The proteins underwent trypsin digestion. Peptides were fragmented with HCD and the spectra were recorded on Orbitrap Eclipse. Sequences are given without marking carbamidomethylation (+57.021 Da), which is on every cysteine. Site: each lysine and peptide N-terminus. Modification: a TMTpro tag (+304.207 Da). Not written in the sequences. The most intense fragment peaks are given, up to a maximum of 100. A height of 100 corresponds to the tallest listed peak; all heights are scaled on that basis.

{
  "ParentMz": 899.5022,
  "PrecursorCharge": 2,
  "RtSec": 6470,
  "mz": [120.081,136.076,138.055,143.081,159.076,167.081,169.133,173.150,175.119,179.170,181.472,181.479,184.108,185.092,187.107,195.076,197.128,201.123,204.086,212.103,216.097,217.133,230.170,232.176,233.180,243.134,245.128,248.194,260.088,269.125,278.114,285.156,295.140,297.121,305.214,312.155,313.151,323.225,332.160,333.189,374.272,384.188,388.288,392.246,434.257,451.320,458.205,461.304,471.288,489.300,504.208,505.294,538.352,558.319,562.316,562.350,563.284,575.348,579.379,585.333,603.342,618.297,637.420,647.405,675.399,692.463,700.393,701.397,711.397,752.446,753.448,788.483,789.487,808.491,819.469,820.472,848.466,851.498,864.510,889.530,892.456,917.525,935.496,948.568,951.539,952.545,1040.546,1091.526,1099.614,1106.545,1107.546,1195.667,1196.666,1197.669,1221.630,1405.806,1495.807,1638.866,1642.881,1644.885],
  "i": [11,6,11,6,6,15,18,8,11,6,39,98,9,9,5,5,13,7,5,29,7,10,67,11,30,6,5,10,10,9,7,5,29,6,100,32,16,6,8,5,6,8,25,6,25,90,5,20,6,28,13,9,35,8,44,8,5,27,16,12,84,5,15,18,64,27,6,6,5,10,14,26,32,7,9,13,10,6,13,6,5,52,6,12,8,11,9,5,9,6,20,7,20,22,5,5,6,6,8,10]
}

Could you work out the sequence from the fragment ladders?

The precursor's neutral mass is 1796.990 Da, given m/z 899.5022 and charge 2+.

Here is the y series, read from the C-terminus and starting from water plus a proton (19.018):
y1 451.320: +432.302 = K(+304.21)
y2 579.379: +128.059 = Q
y3 692.463: +113.084 = L/I
y5 864.510: +172.047 = a gap that fits D + G (order open)
y6 951.539: +87.029 = S
y8 1195.667: +244.128 = a gap that fits F + P, or L/I + M (order open)
How far from the last y ion to MH+? 602.33 = a gap, not read here

Start at 1.007 (a proton) and follow the b series from the N-terminus:
b2 489.300: +488.293 = a gap that fits P + S, after taking off the terminal +304.21 (order open)
b3 603.342: +114.042 = N
b4 700.393: +97.051 = P
b 1106.545: +406.152 = a gap, not read here
Gap between the last b ion and the whole peptide (MH+, less water): 673.44 = a gap, not read here

Joining the ladders at b 700.393 and y 951.539: 147.07 = F

These singly charged ions give only part of the sequence: [gap 488.293]NPFS[gap 172.047]LQK. L = Leu or Ile.

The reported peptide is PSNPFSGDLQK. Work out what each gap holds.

(tmtpro)-PS accounts for the 488.293 gap (calc. 488.292).
GD accounts for the 172.047 gap (calc. 172.048).
Peptide mass: 1796.992 Da (calculated).

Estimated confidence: 99%
Peaks accounted for: {"305.21": "cleaved tag", "451.32": "y(1)", "603.34": "b(3)", "789.49": "y(4)-H2O", "489.30": "b(2)", "575.35": "a(3)", "692.46": "y(3)", "461.30": "a(2)", "579.38": "y(2)", "864.51": "y(5)", "504.21": "internal-PFSGD", "585.33": "b(3)-H2O", "120.08": "immonium F", "260.09": "internal-SGD", "951.54": "y(6)", "562.35": "y(2)-NH3", "332.16": "internal-PFS", "1195.67": "y(8)", "1106.55": "b(8)", "471.29": "b(2)-H2O", "374.27": "a(1)", "700.39": "b(4)"}